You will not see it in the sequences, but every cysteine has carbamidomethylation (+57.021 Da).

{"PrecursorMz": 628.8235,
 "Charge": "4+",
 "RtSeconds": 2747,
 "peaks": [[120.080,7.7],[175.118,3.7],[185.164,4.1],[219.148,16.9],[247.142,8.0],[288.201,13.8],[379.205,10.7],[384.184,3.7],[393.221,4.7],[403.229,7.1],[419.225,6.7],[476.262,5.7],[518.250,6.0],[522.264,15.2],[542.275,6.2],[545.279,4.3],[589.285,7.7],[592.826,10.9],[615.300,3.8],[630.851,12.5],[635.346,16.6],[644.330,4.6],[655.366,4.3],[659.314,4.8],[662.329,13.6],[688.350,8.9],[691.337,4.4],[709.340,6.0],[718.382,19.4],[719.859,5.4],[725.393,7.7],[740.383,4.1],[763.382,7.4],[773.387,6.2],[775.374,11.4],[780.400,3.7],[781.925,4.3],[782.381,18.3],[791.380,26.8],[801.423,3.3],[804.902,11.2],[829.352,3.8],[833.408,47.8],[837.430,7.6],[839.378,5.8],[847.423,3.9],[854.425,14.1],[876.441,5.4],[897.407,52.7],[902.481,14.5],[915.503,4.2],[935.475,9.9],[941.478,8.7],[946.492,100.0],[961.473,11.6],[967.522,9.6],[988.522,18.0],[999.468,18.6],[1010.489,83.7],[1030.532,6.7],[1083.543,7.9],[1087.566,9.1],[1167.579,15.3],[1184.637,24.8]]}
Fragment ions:
* 175.118 = y1
* 288.201 = y2
* 403.229 = y3
* 518.250 = y4
* 589.285 = y5
* 688.350 = y6
* 801.423 = y7
* 902.481 = y8
* 1030.532 = y9
* 1167.579 = y10
* 719.859 = y13^2
* 804.902 = y15^2
* 379.205 = b4
* 476.262 = b5
* 662.329 = b6
* 791.380 = b7
* 961.473 = b9
* 1010.489 = y18-17^2
* 644.330 = b6-18
* 847.423 = b16-18^2
* 763.382 = a7
Proposed peptides:
1) HAGLPWELGLAEAHQTLVAN(+0.98)DLR | 99%
Chemical formula: C112H174N32O34; Calculated mass: 2511.2870 Da; Error: -8.8 ppm; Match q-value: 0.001; Neutral mass: 2511.265 Da; Residues the ladder does not order: H1-L4, A11-A13

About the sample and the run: Organism of origin: Polytomella sp. SAG 198.80. The study asks which metabolic pathways let the non-photosynthetic green alga Polytomella sp. assimilate butyrate, a volatile fatty acid found in dark fermentation effluents. Cells were grown on acetate or butyrate at 1 gC/L, sampled in exponential phase and compared by label-free quantitative proteomics, with three biological replicates per carbon source. Experimental condition: strain: SAG 198.80; material: cells; medium: HAP medium with acetate (1 gC/L); time: exponential growth phase. enzyme=trypsin. The instrument in this experiment was Q Exactive HF.